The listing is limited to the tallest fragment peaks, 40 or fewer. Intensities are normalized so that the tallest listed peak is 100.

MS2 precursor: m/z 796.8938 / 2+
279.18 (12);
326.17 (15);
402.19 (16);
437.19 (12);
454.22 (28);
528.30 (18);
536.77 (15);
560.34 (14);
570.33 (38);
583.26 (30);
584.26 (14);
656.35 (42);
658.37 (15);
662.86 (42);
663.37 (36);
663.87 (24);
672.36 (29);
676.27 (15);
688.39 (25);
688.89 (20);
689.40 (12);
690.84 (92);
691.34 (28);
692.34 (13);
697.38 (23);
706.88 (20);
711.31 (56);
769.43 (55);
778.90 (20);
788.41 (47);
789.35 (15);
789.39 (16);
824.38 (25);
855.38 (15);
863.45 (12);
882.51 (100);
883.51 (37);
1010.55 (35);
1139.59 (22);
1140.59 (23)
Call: REELQLLQEQGSY (confident, 99%)
Elemental formula: C68H109N19O25
Monoisotopic mass: 1591.7842 Da
Precursor error: -7.0 ppm
Intensity explained: 51%
Bonds covered: 8 of 12
Residues whose order the peaks leave open: R1-L4, S12-Y13
Ion assignments:
- 326.17: y3
- 454.22: y4
- 583.26: y5
- 711.31: y6
- 824.38: y7
- 528.30: b4
- 656.35: b5
- 769.43: b6
- 882.51: b7
- 1010.55: b8
- 1139.59: b9
- 570.33: b9^2
- 662.86: b11^2
- 437.19: y4-17
- 584.26: y5 isotope
- 883.51: b7 isotope

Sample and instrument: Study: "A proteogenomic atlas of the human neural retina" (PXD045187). The origin of the sample is Homo sapiens. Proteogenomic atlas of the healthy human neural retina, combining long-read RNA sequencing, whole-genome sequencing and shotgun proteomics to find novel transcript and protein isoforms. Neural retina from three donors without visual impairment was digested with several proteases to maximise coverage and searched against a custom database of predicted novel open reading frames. Conditions of this sample: material: neural retina; clinical group: healthy (no visual impairment). The proteins underwent chymotrypsin digestion. The experiment used timsTOF Pro 2 as its mass spectrometer. Fragment m/z values are accurate only to about 0.5.